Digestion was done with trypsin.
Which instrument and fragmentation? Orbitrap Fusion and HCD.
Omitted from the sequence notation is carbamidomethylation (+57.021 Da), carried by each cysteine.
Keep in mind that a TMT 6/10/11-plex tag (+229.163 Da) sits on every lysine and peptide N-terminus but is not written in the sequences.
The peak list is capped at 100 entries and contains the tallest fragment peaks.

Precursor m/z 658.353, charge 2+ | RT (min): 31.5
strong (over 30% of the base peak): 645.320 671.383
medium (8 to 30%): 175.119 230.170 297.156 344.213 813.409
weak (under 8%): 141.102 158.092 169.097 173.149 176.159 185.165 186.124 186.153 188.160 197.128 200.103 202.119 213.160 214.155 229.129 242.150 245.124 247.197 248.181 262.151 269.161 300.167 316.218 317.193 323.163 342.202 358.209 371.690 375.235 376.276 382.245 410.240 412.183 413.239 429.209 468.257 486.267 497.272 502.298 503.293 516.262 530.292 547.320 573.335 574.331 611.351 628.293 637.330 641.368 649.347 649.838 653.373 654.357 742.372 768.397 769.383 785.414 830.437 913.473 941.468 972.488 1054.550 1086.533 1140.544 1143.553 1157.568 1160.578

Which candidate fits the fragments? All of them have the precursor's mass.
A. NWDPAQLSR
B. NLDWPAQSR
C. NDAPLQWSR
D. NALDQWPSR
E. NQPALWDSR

Pick A, NWDPAQLSR. The counts of b and y ions that match are 14 for A, 5 for B, 5 for C, 5 for D and 5 for E.

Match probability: 0.99
Ion assignments:
m/z 141.10: PA-CO internal
m/z 158.09: y1-NH3+
m/z 169.10: PA internal
m/z 175.12: y1+
m/z 200.10: AQ internal
m/z 214.16: QL-CO internal
m/z 230.17: cleaved tag
m/z 242.15: QL internal
m/z 245.12: y2-NH3+
m/z 262.15: y2+
m/z 297.16: PAQ internal
m/z 316.22: a1+
m/z 344.21: b1+
m/z 358.21: y3-NH3+
m/z 375.24: y3+
m/z 410.24: PAQL internal
m/z 412.18: DPAQ internal
m/z 486.27: y4-NH3+
m/z 497.27: PAQLS internal
m/z 502.30: a2+
m/z 503.29: y4+
m/z 530.29: b2+
m/z 574.33: y5+
m/z 628.29: b3-NH3+
m/z 645.32: b3+
m/z 649.35: prec-H2O++
m/z 649.84: prec-NH3++
m/z 653.37: y6-H2O+
m/z 654.36: y6-NH3+
m/z 671.38: y6+
m/z 742.37: b4+
m/z 768.40: y7-H2O+
m/z 769.38: y7-NH3+
m/z 785.41: a5+
m/z 813.41: b5+
m/z 913.47: a6+
m/z 941.47: b6+
m/z 972.49: y8+
m/z 1054.55: b7+